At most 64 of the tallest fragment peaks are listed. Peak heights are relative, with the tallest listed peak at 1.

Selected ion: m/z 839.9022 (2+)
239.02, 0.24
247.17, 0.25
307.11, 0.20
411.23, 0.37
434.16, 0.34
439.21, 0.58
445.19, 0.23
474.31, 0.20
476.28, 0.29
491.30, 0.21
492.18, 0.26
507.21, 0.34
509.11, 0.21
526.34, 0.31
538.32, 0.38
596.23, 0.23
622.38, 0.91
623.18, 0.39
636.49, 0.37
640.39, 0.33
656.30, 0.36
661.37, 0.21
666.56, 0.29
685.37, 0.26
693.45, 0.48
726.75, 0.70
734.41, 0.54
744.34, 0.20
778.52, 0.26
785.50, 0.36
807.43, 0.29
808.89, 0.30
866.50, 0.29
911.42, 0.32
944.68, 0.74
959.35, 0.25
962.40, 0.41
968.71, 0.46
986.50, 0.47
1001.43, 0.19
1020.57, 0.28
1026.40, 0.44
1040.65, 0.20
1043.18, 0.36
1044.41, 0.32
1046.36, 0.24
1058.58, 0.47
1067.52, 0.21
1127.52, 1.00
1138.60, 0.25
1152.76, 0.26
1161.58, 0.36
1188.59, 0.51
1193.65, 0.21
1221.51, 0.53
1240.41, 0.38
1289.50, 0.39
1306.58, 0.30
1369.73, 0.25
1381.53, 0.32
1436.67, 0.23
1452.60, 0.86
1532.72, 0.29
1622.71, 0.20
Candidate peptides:
1. LIAC[Carbamidomethyl]YNNHAMC[Carbamidomethyl]AIK (prob. 99%)
Modified residues: carbamidomethylation on C4 and carbamidomethylation on C11
Elemental formula: C71H115N21O20S3
Monoisotopic mass: 1677.7789 Da
Error: +6.5 ppm
Explained intensity: 29%
Bond coverage: 9 of 13
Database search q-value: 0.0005
Assigned peaks: 491.30 (y4), 622.38 (y5), 693.45 (y6), 944.68 (y8), 1058.58 (y9), 1221.51 (y10), 1381.53 (y11), 1452.60 (y12), 726.75 (y12++), 986.50 (b8), 1188.59 (b10), 1532.72 (b13), 474.31 (y4-NH3)

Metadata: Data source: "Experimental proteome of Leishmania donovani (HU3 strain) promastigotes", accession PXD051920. In terms of species, the sample is from Leishmania donovani. Sample conditions: strain: HU3; material: promastigote cells; time: mid-logarithmic growth phase; medium: RPMI with 10% fetal bovine serum and hemin. Digest: trypsin. Which instrument? LTQ Orbitrap Velos. Fragment masses are of low resolution, good to about 0.5 m/z.